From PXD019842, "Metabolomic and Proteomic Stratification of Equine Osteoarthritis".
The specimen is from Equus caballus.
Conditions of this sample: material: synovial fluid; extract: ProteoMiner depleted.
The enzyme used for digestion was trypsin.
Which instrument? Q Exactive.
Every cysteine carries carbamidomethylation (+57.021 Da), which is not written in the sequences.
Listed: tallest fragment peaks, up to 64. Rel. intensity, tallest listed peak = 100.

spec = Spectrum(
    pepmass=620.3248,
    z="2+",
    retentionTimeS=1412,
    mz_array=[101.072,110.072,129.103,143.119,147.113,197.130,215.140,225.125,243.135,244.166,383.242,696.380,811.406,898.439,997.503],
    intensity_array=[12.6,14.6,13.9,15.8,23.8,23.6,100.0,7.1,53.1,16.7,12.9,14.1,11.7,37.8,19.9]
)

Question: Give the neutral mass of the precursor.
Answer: Take the m/z, subtract 1.00728, multiply what remains by 2, and you get 1238.635 Da.

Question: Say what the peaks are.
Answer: {"y_1": 147.113, "y_3": 383.242, "y_6": 696.380, "y_7": 811.406, "y_8": 898.439, "y_9": 997.503, "b_2": 243.135, "y_1-H2O": 129.103, "b_2-H2O": 225.125, "a_2": 215.140, "imm Q": 101.072, "imm H": 110.072}

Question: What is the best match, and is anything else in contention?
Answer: ELVSDANQHVK - 0.99